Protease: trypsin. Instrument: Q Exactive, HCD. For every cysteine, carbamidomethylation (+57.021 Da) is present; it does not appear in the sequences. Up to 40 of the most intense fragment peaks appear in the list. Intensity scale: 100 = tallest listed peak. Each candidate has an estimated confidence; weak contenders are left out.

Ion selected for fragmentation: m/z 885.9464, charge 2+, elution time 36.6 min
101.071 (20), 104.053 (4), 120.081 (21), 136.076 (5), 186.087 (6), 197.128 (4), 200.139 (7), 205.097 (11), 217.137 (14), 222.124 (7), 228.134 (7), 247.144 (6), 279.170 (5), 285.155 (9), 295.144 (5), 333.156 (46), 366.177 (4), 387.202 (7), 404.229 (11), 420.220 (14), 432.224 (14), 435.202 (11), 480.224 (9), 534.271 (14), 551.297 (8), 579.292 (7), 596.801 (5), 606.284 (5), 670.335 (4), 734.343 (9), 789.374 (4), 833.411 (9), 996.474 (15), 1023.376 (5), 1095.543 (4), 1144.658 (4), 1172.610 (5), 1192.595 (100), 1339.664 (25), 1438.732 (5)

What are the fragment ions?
{"420.220": "y4", "606.284": "y6 +AD", "734.343": "y7 +Q", "833.411": "y8 +V", "996.474": "y9 +Y", "1095.543": "y10 +V", "1192.595": "y11 +P", "596.801": "y11^2", "1339.664": "y12 +F", "670.335": "y12^2", "1438.732": "y13 +V", "205.097": "b2 +FG", "333.156": "b3 +Q", "432.224": "b4 +V", "579.292": "b5 +F", "404.229": "a4", "551.297": "a5", "186.087": "int. GQ", "197.128": "int. PV", "200.139": "int. QV-CO", "228.134": "int. QV", "247.144": "int. VF", "285.155": "int. GQV", "101.071": "imm Q", "120.081": "imm F", "136.076": "imm Y"}

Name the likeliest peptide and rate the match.
FGQVFPVYVQADASSR
Chance of being right: 99%

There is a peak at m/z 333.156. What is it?
Identity of m/z 333.156: b3 - the first 3 residues (FGQ), charge 1+.

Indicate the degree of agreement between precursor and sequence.
Against the calculated m/z of 885.9441, the error is +2.6 ppm.

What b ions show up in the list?
b2, b3, b4 and b5.